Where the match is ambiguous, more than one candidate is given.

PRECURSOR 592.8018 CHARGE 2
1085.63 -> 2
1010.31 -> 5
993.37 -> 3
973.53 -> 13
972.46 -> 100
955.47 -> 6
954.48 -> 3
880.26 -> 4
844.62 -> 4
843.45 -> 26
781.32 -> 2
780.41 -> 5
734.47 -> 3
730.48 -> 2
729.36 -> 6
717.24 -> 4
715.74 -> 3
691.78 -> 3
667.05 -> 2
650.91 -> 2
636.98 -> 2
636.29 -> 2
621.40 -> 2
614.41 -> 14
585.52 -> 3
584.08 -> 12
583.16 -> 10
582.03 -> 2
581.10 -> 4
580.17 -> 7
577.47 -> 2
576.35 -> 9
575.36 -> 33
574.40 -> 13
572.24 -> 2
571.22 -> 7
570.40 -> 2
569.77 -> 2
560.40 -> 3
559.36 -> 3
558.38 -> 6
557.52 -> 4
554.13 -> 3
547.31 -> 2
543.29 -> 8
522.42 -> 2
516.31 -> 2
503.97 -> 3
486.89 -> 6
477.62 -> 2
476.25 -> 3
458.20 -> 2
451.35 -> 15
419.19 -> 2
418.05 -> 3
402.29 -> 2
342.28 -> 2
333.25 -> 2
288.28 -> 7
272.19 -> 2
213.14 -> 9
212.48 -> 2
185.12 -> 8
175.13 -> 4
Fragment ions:
y1: 175.13
y2: 288.28
y3: 451.35
y4: 614.41
y5: 729.36
y6: 843.45
y7: 972.46
y7^2: 486.89
b2: 213.14
b3: 342.28
b5: 571.22
b6: 734.47
b8: 1010.31
y7-18: 954.48
y7-17: 955.47
b5-17: 554.13
b6-17: 717.24
b7-17: 880.26
b8-17: 993.37
a2: 185.12
y8^2 or a5: 543.29
p-18^2: 584.08
b5 iso1: 572.24
y5 iso1: 730.48
y6 iso1: 844.62
y7 iso1: 973.53
Possible peptides:
- VIENDYYIR (0.99)
PTMs: none | Chemical formula: C54H81N13O17 | Mass error: +1.4 ppm | Intensity explained: 64% | From protein: G-protein coupled receptors family 3 profile domain-containing protein (A0A8W8K266) | Protein positions: 1764-1772 | Taxon: Magallana gigas | Stretches of unproven order: V1-I2

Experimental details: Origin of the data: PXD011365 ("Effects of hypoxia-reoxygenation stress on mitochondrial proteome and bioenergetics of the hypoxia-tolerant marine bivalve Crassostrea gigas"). Derived from Magallana gigas. The sample: material: gill mitochondria. Proteins were subjected to digestion with trypsin. Acquired with CID fragmentation. Fragment m/z values are accurate only to about 0.5.